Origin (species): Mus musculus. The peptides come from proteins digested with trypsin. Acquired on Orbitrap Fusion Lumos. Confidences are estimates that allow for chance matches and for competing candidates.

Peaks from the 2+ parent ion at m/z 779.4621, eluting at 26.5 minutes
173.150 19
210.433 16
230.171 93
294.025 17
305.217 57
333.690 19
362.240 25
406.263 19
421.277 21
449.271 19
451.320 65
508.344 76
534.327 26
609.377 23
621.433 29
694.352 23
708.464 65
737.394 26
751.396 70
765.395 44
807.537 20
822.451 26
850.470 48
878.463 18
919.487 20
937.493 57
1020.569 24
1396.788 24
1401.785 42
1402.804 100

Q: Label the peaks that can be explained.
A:
m/z 305.217: tag ion
m/z 362.240: b1
m/z 421.277: a2
m/z 449.271: b2
m/z 451.320: y1
m/z 508.344: y2
m/z 621.433: y3
m/z 708.464: y4
m/z 751.396: b5
m/z 807.537: y5
m/z 850.470: b6
m/z 919.487: b7-H2O
m/z 937.493: b7

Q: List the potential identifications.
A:
* [+304.2071]-GSTSNVSIGK[+304.2071] 99%

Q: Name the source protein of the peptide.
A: Cytosolic carboxypeptidase 6 (Agbl4, E4W7Y4), residues 469 to 478.

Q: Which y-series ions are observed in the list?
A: y1, y2, y3, y4 and y5.

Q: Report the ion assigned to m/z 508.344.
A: The peak at m/z 508.344 is assigned to y2, which represents the last 2 residues (GK), charge 1+.

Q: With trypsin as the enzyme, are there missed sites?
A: The peptide contains none.